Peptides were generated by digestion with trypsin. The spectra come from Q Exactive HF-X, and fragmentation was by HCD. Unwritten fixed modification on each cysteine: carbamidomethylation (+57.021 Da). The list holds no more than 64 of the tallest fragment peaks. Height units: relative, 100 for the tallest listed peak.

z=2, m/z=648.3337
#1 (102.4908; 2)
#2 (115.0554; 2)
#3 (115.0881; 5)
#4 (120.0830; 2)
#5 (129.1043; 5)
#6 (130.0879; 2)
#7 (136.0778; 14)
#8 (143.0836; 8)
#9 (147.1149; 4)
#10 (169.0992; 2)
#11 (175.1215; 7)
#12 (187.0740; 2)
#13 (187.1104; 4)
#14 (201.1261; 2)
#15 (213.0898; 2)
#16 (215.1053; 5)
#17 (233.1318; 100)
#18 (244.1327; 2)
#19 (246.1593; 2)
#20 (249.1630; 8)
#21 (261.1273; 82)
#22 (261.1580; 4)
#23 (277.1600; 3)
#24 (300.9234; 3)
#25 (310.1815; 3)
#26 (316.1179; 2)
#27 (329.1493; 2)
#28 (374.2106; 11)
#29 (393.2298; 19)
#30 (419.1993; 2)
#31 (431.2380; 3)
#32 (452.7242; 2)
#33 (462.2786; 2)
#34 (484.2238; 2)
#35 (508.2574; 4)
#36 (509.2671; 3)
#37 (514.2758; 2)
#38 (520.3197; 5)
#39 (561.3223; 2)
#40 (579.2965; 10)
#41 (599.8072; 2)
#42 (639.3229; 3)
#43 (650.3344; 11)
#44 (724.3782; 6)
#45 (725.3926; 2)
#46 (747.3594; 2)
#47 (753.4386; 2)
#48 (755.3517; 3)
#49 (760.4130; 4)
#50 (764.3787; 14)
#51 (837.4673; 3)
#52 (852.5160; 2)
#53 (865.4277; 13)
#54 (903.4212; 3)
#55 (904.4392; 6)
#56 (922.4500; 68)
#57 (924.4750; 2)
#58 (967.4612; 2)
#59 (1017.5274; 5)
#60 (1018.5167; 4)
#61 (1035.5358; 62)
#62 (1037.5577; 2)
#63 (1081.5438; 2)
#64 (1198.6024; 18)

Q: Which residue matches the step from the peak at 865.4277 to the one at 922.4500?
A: With a residue mass of 57.0215, glycine (G) matches the gap of 57.0223.

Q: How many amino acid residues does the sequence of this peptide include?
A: Residue count: 12.

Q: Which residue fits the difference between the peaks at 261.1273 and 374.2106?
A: Gap 113.0833: leucine or isoleucine (L/I), residue mass 113.0841.

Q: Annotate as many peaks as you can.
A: y1 175.1215 | y2 246.1593 | y3 393.2298 | y4 508.2574 | y5 579.2965 | y6 650.3344 | y7 764.3787 | y8 865.4277 | y9 922.4500 | y10 1035.5358 | y11 1198.6024 | y11(2+) 599.8072 | b2 261.1273 | b3 374.2106 | b4 431.2380 | y7-NH3 747.3594 | y9-H2O 904.4392 | y9-H2O(2+) 452.7242 | y10-H2O 1017.5274 | y10-NH3 1018.5167 | y10-H2O(2+) 509.2671 | b5-H2O 514.2758 | a2 233.1318 | precursor-H2O(2+) 639.3229 | AA-CO internal 115.0881 | AA internal 143.0836 | AD internal 187.0740 | YL-CO internal 249.1630 | YL internal 277.1600 | imm(F) 120.0830 | imm(Y) 136.0778

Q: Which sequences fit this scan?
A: PYLGTNAADFAR [very high]

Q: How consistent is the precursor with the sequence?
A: From the calculated m/z, 648.3226, an error of +17.2 ppm follows.

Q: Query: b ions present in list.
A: b2, b3 and b4.

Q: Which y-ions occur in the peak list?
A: y1, y2, y3, y4, y5, y6, y7, y8, y9, y10 and y11.

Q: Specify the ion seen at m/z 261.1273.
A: Identity of m/z 261.1273: b2 - the first 2 residues (PY), charge 1+.